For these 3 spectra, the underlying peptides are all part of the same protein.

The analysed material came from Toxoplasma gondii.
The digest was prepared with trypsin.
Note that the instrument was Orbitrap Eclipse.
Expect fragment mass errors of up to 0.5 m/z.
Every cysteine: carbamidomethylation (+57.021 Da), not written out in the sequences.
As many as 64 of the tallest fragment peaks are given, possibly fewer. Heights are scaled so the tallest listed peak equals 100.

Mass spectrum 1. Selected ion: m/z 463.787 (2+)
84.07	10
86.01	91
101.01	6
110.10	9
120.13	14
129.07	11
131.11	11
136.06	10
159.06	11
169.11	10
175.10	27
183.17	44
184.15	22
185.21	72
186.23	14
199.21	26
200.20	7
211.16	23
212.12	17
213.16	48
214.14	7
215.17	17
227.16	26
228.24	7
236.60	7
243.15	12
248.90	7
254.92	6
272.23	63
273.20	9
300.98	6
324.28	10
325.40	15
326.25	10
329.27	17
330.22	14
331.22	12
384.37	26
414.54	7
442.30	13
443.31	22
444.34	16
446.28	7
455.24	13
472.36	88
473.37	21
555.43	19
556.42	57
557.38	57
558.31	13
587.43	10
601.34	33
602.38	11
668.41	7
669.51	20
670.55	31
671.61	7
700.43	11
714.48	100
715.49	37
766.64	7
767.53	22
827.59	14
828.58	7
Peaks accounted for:
| m/z | ion |
|---|---|
| 86.01 | Imm-L/I |
| 175.10 | y1 |
| 185.21 | a2 |
| 213.16 | b2 |
| 236.60 | y4++ |
| 326.25 | b3 |
| 414.54 | y7++ |
| 472.36 | y4 |
| 473.37 | y4 isotope |
| 601.34 | y5 |
| 602.38 | y5 isotope |
| 714.48 | y6 |
| 715.49 | y6 isotope |
| 827.59 | y7 |
| 828.58 | y7 isotope |
Best hit: VLLEPSIR
Assignment confidence: fairly confident

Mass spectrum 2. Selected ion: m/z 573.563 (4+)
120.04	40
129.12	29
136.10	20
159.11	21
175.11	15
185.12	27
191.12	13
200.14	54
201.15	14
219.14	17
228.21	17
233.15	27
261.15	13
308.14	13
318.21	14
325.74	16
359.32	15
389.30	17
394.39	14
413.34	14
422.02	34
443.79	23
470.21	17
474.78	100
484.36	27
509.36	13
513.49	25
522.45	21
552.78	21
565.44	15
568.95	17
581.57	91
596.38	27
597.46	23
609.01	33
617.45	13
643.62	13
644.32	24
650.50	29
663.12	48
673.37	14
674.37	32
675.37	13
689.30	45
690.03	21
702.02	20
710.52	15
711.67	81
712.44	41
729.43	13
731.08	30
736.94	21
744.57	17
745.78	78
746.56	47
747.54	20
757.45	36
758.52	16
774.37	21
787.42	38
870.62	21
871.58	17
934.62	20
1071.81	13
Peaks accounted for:
| m/z | ion |
|---|---|
| 120.04 | Imm-F |
| 136.10 | Imm-Y |
| 159.11 | b2 |
| 175.11 | y1 |
| 325.74 | y6++ |
| 394.39 | y7++ |
| 443.79 | y8++ |
| 474.78 | y13+++ |
| 484.36 | b9++ |
| 513.49 | y5 |
| 552.78 | y10++ |
| 581.57 | y11++ |
| 644.32 | b6 |
| 650.50 | y6 |
| 663.12 | y12++ |
| 674.37 | b19+++ |
| 711.67 | y13++ |
| 729.43 | a7 |
| 731.08 | y20+++ |
| 757.45 | b7 |
| 758.52 | b7 isotope |
| 787.42 | y7 |
| 870.62 | b8 |
Best hit: TGDLKELLPYGFAVHHAGLPR
Assignment confidence: confident

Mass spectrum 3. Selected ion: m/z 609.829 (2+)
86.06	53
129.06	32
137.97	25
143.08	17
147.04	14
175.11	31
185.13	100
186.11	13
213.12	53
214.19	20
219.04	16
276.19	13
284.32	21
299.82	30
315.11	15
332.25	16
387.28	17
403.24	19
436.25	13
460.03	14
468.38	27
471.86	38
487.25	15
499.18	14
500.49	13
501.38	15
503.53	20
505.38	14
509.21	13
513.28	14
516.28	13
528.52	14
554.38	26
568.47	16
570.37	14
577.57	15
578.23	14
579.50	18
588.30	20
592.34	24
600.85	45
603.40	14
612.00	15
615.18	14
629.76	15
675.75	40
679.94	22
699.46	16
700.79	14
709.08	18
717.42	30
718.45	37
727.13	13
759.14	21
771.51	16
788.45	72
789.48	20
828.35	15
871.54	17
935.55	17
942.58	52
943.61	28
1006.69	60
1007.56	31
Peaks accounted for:
| m/z | ion |
|---|---|
| 129.06 | y1-H2O |
| 147.04 | y1 |
| 185.13 | a2 |
| 213.12 | b2 |
| 284.32 | b3 |
| 315.11 | y3-NH3 |
| 332.25 | y3 |
| 403.24 | y4 |
| 468.38 | y9++ |
| 516.28 | y5 |
| 600.85 | p-H2O++ |
| 603.40 | y6 |
| 717.42 | y7 |
| 788.45 | y8 |
| 789.48 | y8 isotope |
| 935.55 | y9 |
| 1006.69 | y10 |
| 1007.56 | y10 isotope |
Best hit: IVAM[Oxidation]ANSLANAK
Assignment confidence: confident

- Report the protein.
  Activating signal cointegrator 1 complex subunit 3 family 1 ASCC3L1, putative (TGME49_223390, S8G5E6).